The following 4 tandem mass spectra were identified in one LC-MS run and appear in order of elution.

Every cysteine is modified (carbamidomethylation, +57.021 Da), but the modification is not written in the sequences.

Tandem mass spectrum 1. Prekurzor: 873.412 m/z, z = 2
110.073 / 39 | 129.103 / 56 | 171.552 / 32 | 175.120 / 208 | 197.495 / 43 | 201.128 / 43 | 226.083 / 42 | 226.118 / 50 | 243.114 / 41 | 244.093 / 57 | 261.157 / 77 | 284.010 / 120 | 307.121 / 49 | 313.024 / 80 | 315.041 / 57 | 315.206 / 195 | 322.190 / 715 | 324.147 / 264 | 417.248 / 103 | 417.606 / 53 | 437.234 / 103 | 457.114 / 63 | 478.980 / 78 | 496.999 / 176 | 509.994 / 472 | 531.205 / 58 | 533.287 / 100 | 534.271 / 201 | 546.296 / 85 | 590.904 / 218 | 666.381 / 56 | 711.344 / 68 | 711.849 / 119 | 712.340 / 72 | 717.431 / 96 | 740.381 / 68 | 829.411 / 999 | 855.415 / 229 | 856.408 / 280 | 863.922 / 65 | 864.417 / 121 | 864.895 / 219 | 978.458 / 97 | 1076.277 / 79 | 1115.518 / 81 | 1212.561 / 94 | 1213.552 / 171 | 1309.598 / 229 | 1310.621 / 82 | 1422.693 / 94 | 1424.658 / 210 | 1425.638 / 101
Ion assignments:
175.120	y1 +R
322.190	y2 +F
534.271	y4 +PN[+0.9840]
978.458	y8
1115.518	y9 +H
1422.693	y12 +LGH
711.849	y12²⁺
324.147	b2 +WH
437.234	b3 +L
1212.561	b10
1309.598	b11 +P
1424.658	b12 +N[+0.9840]
864.417	prec-H2O²⁺
864.895	prec-NH3²⁺
110.073	imm. H
Sequence: WHLGHHGSYHPN[+0.9840]FR
ID confidence: near certain
Calculated mass: 1744.7971 Da | Intensity explained: 37% | Source protein: Arylsulfatase G (ARSG, Q96EG1)

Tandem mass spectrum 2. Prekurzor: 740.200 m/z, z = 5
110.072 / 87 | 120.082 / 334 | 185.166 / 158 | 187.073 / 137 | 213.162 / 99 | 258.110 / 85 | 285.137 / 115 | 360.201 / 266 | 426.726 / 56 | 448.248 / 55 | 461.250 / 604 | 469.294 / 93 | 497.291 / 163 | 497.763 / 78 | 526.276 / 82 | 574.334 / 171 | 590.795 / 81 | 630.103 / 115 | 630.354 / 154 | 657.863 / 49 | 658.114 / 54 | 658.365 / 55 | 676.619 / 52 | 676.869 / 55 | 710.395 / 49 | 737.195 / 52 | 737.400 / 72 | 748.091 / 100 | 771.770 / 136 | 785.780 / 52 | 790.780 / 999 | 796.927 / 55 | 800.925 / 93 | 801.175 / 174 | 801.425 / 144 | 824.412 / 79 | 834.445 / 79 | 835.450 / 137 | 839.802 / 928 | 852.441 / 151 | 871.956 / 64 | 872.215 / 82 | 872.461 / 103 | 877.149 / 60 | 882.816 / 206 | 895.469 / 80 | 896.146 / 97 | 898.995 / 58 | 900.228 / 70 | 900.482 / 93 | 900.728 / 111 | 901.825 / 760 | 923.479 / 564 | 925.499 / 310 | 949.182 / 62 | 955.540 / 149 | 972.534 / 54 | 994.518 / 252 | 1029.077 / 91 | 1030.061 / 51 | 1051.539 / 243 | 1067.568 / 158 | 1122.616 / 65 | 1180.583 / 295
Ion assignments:
360.201	y4
461.250	y5 +T
574.334	y6 +I
737.400	y7 +Y
710.395	y18³⁺
748.091	y19³⁺ +L
771.770	y20³⁺ +A
790.780	y21³⁺ +G
839.802	y22³⁺ +F
882.816	y23³⁺ +E
901.825	y24³⁺ +G
925.499	y25³⁺ +A
949.182	y26³⁺ +A
1067.568	y30³⁺
213.162	b2 +VL
497.291	b4 +FH
852.441	b8
426.726	b8²⁺
923.479	b9 +A
994.518	b10 +A
497.763	b10²⁺
1051.539	b11 +G
526.276	b11²⁺
1180.583	b12 +E
590.795	b12²⁺
185.166	a2
469.294	a4
187.073	internal GE
258.110	internal AGE
285.137	internal FH
110.072	imm. H
120.082	imm. F
Sequence: VLFHPNSGAAGEFGALQTVRLERYKAFYITGGAR
ID confidence: very likely
Calculated mass: 3695.9325 Da | Intensity explained: 75% | Source protein: Arylsulfatase G (ARSG, Q96EG1)

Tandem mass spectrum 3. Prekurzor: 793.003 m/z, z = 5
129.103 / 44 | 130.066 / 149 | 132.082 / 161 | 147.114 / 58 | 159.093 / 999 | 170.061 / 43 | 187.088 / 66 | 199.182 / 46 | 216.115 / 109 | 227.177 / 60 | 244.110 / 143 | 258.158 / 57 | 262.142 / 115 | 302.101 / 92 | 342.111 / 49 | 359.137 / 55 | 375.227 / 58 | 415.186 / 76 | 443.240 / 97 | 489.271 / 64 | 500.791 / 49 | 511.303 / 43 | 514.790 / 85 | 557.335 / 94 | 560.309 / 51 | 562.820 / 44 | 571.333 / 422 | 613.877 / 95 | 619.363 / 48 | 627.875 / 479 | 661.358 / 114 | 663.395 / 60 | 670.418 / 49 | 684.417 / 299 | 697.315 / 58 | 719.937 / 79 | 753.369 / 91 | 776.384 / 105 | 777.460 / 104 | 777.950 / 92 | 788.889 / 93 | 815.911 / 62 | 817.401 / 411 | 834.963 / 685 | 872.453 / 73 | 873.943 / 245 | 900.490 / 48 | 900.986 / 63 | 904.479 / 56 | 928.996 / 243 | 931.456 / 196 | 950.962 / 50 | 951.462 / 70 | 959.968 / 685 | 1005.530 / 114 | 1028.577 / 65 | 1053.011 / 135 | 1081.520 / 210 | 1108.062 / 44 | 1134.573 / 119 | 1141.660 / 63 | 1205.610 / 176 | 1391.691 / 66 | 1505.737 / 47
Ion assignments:
147.114	y1 +K
262.142	y2 +D
375.227	y3 +L
489.271	y4 +N
560.309	y5 +A
661.358	y6 +T
776.384	y7 +D
904.479	y8 +K
1005.530	y9 +T
1134.573	y10 +E
1205.610	y11 +A
1391.691	y12 +W
1505.737	y13 +N
753.369	y13²⁺
788.889	y14²⁺ +A
817.401	y15²⁺ +G
873.943	y16²⁺ +L
931.456	y17²⁺ +D
959.968	y18²⁺ +G
1053.011	y19²⁺ +W
1081.520	y20²⁺ +G
258.158	b2 +TR
443.240	b4 +GQ
571.333	b5 +K
1028.577	b9
514.790	b9²⁺
1141.660	b10 +I
627.875	b11²⁺ +I
684.417	b12²⁺ +L
719.937	b13²⁺ +A
834.963	b15²⁺ +DD
900.490	b16²⁺ +M
928.996	b17²⁺ +G
1108.062	b20²⁺ +WGD
129.103	y1-H2O
950.962	y18-H2O²⁺
951.462	y18-NH3²⁺
562.820	b10-NH3²⁺
619.363	b11-NH3²⁺
199.182	internal II-CO
216.115	internal GW-CO
227.177	internal II
244.110	internal GW
302.101	internal ADD
359.137	internal WGD
415.186	internal LADD
159.093	imm. W
900.986	b16²⁺+i
Sequence: TRGQKPNFVIILADDMGWGDLGANWAETKDTANLDK
ID confidence: near certain
Calculated mass: 3959.9476 Da | Intensity explained: 86% | Source protein: Arylsulfatase G (ARSG, Q96EG1)

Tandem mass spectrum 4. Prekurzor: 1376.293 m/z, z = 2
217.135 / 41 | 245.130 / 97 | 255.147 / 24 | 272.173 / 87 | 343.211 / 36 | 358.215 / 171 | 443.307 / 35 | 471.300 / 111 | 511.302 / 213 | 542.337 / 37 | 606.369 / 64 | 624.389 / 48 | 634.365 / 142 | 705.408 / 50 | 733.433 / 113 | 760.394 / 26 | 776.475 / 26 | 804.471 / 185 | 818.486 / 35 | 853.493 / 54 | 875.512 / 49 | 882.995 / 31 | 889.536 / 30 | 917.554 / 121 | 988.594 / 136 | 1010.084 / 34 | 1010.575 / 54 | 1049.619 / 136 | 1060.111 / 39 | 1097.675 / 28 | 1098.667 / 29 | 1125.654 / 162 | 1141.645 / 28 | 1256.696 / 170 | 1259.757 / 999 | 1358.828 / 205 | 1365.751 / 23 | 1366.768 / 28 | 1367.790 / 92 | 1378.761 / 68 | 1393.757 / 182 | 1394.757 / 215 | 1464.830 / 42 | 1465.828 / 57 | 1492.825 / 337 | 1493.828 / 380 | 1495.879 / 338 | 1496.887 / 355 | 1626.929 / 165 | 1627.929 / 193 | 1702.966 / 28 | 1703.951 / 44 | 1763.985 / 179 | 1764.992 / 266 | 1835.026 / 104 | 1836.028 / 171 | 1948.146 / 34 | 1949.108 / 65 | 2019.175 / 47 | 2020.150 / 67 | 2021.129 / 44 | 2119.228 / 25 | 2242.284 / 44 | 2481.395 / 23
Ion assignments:
272.173	y2 +PR
343.211	y3 +A
511.302	y5 +PA
624.389	y6 +L
853.493	y8 +TQ
1049.619	y10 +PV
1259.757	y12 +PL
1358.828	y13 +V
1495.879	y14 +H
1626.929	y15 +M
1763.985	y16 +H
1835.026	y17 +A
1010.084	y19²⁺ +AL
245.130	b2 +PF
358.215	b3 +L
471.300	b4 +L
634.365	b5 +Y
733.433	b6 +V
804.471	b7 +A
917.554	b8 +L
988.594	b9 +A
1125.654	b10 +H
1256.696	b11 +M
1393.757	b12 +H
1492.825	b13 +V
1702.966	b15 +PL
255.147	y2-NH3
217.135	a2
443.307	a4
606.369	a5
776.475	a7
1464.830	a13
1394.757	b12+i
1465.828	a13+i
1493.828	b13+i
1496.887	y14+i
1627.929	y15+i
1764.992	y16+i
1836.028	y17+i
Sequence: PFLLYVALAHMHVPLPVTQLPAAPR
ID confidence: near certain
Calculated mass: 2750.5458 Da | Intensity explained: 86% | Source protein: Arylsulfatase G (ARSG, Q96EG1)

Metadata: The specimen is from Homo sapiens. The digesting enzyme was trypsin. Peptides were fragmented with HCD.